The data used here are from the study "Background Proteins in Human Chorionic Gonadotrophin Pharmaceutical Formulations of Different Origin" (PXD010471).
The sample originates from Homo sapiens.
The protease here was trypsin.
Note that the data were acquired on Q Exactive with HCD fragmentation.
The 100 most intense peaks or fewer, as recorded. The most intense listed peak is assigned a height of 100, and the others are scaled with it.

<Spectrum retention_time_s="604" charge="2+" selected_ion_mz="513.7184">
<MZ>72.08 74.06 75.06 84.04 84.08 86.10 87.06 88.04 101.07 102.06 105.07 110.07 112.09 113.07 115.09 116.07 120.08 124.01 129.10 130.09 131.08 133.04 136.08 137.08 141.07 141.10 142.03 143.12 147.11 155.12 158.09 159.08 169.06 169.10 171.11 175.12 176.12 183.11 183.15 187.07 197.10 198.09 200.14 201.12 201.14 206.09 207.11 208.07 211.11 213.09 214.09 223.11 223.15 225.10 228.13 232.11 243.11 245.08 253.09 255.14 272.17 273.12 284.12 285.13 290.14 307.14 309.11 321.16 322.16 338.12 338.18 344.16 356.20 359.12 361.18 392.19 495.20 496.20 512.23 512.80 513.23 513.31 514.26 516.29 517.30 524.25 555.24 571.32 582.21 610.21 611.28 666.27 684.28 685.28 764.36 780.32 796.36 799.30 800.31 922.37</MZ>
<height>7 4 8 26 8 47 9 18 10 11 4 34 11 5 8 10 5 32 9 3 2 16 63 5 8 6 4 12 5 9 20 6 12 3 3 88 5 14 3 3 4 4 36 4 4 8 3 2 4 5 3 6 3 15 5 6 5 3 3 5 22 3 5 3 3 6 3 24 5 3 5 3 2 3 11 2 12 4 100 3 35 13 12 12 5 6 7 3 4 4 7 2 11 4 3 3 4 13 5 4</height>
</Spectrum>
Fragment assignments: 175.12 y1 | 555.24 y4 | 684.28 y5 | 799.30 y6 | 228.13 b2 | 158.09 y1-17 | 666.27 y5-18 | 211.11 b2-17 | 87.06 a1 | 200.14 a2 | 359.12 DEN internal | 84.04 immonium E-18 | 86.10 immonium L/I | 88.04 immonium D | 102.06 immonium E | 112.09 immonium R-17 | 136.08 immonium Y | 137.08 immonium Y iso1 | 176.12 y1 iso1 | 201.14 a2 iso1 | 685.28 y5 iso1 | 800.31 y6 iso1
Matches:
- NLDENYCR	0.99
Intensity explained: 37%
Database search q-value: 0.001
Source protein: Plasminogen (PLG, P00747)
Location: 318-325
Taxon: Homo sapiens
Precursor neutral mass: 1025.422 Da